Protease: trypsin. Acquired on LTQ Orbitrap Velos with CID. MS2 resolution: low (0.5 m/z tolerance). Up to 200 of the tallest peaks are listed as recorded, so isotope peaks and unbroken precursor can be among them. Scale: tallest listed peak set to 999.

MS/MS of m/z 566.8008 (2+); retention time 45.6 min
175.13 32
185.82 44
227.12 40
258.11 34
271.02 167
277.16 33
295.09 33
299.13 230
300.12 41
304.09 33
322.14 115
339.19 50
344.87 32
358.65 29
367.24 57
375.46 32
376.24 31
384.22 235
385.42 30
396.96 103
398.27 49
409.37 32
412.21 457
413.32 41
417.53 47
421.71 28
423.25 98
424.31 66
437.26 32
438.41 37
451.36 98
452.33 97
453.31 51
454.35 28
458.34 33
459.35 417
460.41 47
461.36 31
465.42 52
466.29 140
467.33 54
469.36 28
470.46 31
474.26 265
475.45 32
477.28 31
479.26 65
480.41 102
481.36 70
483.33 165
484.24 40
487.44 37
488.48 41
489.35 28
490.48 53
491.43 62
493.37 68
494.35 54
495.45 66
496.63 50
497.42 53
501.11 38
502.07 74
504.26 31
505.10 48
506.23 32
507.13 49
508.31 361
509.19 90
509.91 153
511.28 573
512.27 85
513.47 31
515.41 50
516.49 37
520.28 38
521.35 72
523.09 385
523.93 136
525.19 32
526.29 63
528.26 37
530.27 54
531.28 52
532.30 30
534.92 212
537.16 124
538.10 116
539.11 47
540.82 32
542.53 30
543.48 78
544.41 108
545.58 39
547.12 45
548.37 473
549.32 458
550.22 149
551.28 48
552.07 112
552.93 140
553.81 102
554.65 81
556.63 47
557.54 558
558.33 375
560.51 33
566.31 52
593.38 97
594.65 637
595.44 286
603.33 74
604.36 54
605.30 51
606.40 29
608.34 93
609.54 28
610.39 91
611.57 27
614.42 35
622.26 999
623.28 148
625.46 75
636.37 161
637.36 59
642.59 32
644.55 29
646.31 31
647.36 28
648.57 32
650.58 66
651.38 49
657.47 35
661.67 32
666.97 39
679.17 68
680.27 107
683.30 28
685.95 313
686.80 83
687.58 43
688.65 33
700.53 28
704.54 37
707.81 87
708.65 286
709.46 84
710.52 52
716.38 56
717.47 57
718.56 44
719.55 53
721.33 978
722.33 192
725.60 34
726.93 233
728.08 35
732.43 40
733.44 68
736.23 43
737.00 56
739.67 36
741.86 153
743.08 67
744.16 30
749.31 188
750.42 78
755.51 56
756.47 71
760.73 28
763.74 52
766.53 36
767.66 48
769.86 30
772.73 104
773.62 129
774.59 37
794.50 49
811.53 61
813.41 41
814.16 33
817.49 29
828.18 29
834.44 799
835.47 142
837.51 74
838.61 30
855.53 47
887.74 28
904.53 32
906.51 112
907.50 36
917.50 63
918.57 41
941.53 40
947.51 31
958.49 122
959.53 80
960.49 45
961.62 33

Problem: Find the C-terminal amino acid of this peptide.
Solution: Arginine, written R.

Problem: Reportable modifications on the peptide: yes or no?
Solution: Affirmative: oxidation on M9.

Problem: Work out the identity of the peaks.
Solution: 175.13 is y1; 322.14 is y2; 508.31 is y3; 622.26 is y4; 721.33 is y5; 834.44 is y6; 947.51 is y7; 474.26 is y7 2+; 509.91 is y8 2+; 299.13 is b4; 412.21 is b5; 511.28 is b6; 811.53 is b8; 958.49 is b9; 608.34 is b7-NH3; 384.22 is a5; 483.33 is a6; 557.54 is parent-H2O 2+; 413.32 is b5 13C; 509.19 is y3 13C; 512.27 is b6 13C; 609.54 is b7-NH3 13C; 623.28 is y4 13C; 722.33 is y5 13C; 835.47 is y6 13C; 959.53 is b9 13C

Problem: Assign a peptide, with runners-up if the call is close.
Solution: GGAILVNWM[+15.9949]R - 0.99

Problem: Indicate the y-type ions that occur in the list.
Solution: y1, y2, y3, y4, y5, y6, y7 and y8.

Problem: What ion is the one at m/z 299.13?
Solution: The ion b4 gives the peak at m/z 299.13; it corresponds to the first 4 residues (GGAI), charge 1+.